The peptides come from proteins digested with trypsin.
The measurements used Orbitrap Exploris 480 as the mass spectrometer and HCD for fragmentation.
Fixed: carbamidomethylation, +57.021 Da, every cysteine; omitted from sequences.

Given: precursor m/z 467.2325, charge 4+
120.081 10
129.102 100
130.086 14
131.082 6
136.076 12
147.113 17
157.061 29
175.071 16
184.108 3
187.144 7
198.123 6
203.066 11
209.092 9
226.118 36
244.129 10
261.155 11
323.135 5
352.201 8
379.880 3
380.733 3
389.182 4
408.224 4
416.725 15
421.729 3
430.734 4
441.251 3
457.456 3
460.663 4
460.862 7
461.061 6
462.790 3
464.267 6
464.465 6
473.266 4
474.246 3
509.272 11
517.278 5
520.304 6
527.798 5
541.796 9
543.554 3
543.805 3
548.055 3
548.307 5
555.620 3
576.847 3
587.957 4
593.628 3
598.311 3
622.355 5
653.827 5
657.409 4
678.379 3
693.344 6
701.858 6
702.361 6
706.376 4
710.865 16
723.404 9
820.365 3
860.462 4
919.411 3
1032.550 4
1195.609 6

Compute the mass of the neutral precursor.
(m/z − 1.00728) × 4 = 1864.901 Da.

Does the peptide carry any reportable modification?
Modifications to report: none.

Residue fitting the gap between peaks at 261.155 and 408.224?
Observed 147.069, residue mass 147.068, matched to phenylalanine (F).

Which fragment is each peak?
imm F = 120.081, y1-H2O = 129.102, y1-NH3 = 130.086, y2++ = 131.082, imm Y = 136.076, y1 = 147.113, a2 = 175.071, b2 = 203.066, y2-NH3 = 244.129, y2 = 261.155, internal PQY = 389.182, y3 = 408.224, y7-H2O++ = 421.729, y7++ = 430.734, y12+++ = 474.246, y4 = 509.272, internal KPQY = 517.278, y15+++ = 593.628, y10++ = 598.311, y5 = 622.355, y11-NH3++ = 653.827, y12-H2O++ = 701.858, y12-H2O++ isotope = 702.361, y6-NH3 = 706.376, y12++ = 710.865, y6 = 723.404, y7 = 860.462, y9 = 1032.550, y10 = 1195.609

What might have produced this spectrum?
SDDKPQYTAHTITFNK, 99%

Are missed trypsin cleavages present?
No missed cleavages.

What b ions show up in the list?
b2.

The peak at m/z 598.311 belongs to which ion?
For m/z 598.311, the assignment is y10++: the last 10 residues (YTAHTITFNK), charge 2+.

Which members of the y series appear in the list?
y1, y2, y3, y4, y5, y6, y7, y9, y10, y12 and y15.